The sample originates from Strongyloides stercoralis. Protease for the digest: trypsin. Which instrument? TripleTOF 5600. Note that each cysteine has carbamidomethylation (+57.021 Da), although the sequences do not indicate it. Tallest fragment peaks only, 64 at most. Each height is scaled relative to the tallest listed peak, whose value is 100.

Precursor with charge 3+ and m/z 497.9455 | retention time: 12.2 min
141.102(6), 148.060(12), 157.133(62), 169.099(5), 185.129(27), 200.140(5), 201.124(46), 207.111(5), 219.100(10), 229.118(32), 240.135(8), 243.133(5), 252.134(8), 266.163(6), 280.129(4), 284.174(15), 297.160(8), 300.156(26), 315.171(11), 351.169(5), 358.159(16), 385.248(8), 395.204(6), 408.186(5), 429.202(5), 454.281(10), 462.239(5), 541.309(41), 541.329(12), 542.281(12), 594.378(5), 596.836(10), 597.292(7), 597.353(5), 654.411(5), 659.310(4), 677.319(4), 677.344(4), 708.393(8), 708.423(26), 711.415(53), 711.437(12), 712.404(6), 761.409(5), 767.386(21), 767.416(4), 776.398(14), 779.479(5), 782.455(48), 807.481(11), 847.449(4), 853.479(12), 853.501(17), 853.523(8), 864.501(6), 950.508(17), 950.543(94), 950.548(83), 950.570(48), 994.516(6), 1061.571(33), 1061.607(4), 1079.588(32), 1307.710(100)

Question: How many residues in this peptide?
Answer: It has 15 residues.

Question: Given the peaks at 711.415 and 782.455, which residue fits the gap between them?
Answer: gap=71.040; residue=alanine (A); residue mass=71.037

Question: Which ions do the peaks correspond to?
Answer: 141.102 PA-CO internal | 157.133 a2 | 169.099 PA internal | 185.129 b2 | 201.124 IS internal | 229.118 LD internal | 240.135 PAA internal | 243.133 IE internal | 266.163 y2-H2O | 284.174 y2 | 300.156 b3 | 358.159 DIE internal | 395.204 SGLH internal | 454.281 y4 | 541.309 y5 | 542.281 b5 | 596.836 y12(2+) | 711.415 y7 | 782.455 y8 | 853.479 y9 | 950.543 y10 | 1061.571 y11-H2O | 1079.588 y11 | 1307.710 y13

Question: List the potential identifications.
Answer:
1. ALDIEPAAGISGLHK (confidence 99%)

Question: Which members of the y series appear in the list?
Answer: y2, y4, y5, y7, y8, y9, y10, y11, y12 and y13.

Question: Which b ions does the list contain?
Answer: b2, b3 and b5.